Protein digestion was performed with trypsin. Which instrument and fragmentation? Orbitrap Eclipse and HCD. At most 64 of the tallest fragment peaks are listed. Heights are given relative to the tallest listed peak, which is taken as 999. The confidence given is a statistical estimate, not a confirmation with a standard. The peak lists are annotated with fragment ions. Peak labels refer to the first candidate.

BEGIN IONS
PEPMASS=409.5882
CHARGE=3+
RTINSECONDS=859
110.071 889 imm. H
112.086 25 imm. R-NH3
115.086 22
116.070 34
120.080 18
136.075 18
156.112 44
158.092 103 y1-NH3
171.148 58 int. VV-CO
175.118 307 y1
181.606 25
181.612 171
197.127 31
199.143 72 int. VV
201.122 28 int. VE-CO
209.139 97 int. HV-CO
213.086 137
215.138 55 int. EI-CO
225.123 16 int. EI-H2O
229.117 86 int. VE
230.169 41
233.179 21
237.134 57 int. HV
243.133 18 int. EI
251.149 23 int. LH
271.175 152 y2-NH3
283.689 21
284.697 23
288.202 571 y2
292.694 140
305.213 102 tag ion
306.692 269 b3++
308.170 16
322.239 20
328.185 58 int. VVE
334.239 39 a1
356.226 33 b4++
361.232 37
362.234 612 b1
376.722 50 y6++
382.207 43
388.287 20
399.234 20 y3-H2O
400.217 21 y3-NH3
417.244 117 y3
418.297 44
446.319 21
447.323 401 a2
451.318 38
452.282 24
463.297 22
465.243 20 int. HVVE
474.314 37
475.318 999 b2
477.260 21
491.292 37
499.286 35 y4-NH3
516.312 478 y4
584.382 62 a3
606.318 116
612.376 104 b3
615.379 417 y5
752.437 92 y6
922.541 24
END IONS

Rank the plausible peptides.
[TMTpro]-GLHVVEIR
Reliability: very high, 99%